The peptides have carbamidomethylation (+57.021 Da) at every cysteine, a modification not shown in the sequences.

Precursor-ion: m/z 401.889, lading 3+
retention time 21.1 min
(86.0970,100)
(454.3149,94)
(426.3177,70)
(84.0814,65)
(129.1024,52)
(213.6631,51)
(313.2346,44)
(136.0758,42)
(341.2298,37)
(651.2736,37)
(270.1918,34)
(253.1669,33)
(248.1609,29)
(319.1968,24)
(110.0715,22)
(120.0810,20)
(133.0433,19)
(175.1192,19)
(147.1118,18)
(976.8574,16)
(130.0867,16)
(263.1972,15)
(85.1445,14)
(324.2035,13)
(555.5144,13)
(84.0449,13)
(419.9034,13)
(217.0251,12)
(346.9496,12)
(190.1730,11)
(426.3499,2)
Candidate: IRALVDGCATK
Probability correct: 99%
Theoretical neutral mass: 1202.6441 Da
Bonds covered: 7 of 10
Measured neutral mass: 1202.645 Da
Termini: one end was not made by the enzyme
Order not shown by the fragments: I1-R2, D6-C8
Peak labels: 84.0814: immonium K-NH3; 86.0970: immonium L/I; 129.1024: y1-H2O; 130.0867: y1-NH3; 133.0433: immonium C(cam); 147.1118: y1; 248.1609: y2; 253.1669: b2-NH3; 270.1918: b2; 313.2346: a3; 319.1968: y3; 324.2035: b3-NH3; 341.2298: b3; 426.3177: a4; 454.3149: b4; 651.2736: y6

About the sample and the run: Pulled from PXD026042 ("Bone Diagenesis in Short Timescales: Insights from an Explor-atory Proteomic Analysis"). Origin (species): Rattus rattus. Conditions of this sample: material: limb bone; extract: acid-insoluble guanidine hydrochloride extract. The digest was prepared with trypsin. Instrument used: Q Exactive HF.